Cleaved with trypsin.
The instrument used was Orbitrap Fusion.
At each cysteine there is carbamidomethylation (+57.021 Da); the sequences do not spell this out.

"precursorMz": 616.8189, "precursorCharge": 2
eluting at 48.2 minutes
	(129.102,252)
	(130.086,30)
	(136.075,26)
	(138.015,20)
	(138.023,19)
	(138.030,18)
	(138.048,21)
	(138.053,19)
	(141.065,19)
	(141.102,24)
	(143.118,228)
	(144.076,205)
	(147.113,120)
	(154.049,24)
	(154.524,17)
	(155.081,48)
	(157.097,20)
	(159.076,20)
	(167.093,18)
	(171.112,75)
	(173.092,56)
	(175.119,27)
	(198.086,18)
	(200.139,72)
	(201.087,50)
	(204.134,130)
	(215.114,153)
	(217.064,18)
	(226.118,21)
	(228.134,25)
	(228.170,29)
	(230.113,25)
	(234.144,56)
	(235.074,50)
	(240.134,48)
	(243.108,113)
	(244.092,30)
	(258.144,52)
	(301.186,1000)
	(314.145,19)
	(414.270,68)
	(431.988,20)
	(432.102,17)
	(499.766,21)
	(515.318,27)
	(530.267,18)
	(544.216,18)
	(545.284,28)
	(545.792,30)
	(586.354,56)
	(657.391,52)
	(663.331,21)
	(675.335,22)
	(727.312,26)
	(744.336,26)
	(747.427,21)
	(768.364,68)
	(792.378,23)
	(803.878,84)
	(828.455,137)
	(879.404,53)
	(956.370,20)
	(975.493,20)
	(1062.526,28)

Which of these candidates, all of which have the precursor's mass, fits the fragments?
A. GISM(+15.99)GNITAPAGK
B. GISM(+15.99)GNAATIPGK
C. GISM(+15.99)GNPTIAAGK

GISM(+15.99)GNAATIPGK, choice B.

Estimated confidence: confident, 99%
Marked peaks: 129.102 is y1-H2O, 130.086 is y1-NH3, 143.118 is a2, 147.113 is y1, 155.081 is internal PG, 171.112 is b2, 173.092 is internal AT, 204.134 is y2, 217.064 is internal SM(+15.99)-H2O, 235.074 is internal SM(+15.99), 240.134 is b3-H2O, 243.108 is internal GNA, 258.144 is b3, 301.186 is y3, 314.145 is internal GNAA, 414.270 is y4, 515.318 is y5, 586.354 is y6, 657.391 is y7, 828.455 is y9, 975.493 is y10, 1062.526 is y11